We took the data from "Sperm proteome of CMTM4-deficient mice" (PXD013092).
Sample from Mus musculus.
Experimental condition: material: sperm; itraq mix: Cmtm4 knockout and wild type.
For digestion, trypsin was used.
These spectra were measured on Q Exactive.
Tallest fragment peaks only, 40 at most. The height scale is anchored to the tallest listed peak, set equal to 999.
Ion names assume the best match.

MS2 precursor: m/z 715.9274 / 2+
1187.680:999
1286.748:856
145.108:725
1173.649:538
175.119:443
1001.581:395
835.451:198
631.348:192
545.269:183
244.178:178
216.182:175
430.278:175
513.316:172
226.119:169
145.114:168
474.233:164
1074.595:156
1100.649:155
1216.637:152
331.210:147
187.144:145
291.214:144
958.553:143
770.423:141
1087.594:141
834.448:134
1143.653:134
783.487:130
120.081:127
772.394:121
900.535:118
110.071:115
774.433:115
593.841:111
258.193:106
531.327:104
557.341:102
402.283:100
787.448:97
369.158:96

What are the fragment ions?
631.348 y_6 | 787.448 y_7 | 900.535 y_8 | 1001.581 y_9 | 1100.649 y_10 | 1187.680 y_11 | 244.178 b_1 | 331.210 b_2 | 430.278 b_3 | 531.327 b_4 | 593.841 b_10^2+ | 770.423 y_7-NH3 | 513.316 b_4-H2O | 783.487 b_6-NH3 | 216.182 a_1 | 402.283 a_3 | 145.108 tag ion

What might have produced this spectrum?
1) (itraq4)-VSVTIRPGMTLL, probability 99%

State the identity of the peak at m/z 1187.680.
The ion observed at m/z 1187.680 is y_11. It represents the last 11 residues (SVTIRPGMTLL), charge 1+.

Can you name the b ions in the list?
b1, b2, b3, b4 and b10.

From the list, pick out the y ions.
y6, y7, y8, y9, y10 and y11.

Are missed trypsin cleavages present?
Zero.